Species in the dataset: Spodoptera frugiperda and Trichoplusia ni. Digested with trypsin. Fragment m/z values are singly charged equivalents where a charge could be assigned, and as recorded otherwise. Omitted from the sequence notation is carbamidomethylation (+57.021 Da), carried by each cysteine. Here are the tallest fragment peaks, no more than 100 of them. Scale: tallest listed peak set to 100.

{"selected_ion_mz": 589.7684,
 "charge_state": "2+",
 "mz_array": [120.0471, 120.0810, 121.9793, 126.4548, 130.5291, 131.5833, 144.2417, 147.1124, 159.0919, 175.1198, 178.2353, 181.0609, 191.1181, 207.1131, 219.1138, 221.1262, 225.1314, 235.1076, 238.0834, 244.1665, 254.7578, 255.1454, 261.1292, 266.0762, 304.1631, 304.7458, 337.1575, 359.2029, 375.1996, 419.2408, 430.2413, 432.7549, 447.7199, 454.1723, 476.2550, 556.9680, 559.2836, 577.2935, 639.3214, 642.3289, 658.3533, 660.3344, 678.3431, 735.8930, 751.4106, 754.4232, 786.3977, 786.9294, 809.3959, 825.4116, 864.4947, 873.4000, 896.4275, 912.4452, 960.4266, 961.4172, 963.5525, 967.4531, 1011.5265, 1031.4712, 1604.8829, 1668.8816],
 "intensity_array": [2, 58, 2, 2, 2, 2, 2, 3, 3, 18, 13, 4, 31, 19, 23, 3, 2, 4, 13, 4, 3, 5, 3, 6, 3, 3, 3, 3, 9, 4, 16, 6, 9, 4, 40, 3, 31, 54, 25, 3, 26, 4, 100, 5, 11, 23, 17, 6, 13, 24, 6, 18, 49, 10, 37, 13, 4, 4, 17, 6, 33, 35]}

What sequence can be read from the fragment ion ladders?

Neutral precursor mass: 1177.522 Da, from m/z 589.7684 at charge 2+.

Beginning at water plus a proton (19.018), read the y ions from the C-terminus:
y1 175.1198: +156.1020 = R
y3 419.2408: +244.1210 = tentatively F + P, or L/I + M, order unknown
y4 476.2550: +57.0142 = G
y5 639.3214: +163.0664 = Y
y7 873.4000: +234.0786 = tentatively M(+15.99) + S, order unknown
y8 960.4266: +87.0266 = S
y9 1031.4712: +71.0446 = A
Subtracting the last y ion from MH+: 147.06 = F

So far the sequence reads FAS(234.0786 Da)YG(244.1210 Da)R, with masses in place of the unread parts.

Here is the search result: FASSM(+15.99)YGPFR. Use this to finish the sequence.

234.0786 = SM(+15.99) (calculated 234.067)
244.1210 = PF (calculated 244.121)
The whole peptide comes to 1177.523 Da, against 1177.522 measured.

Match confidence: confident
Peak assignments: 120.0810 [Imm-F], 175.1198 [y1+], 191.1181 [a2+], 219.1138 [b2+], 419.2408 [y3+], 476.2550 [y4+], 639.3214 [y5+], 809.3959 [y7-CH4SO+], 873.4000 [y7+], 896.4275 [y8-CH4SO+], 960.4266 [y8+], 1031.4712 [y9+]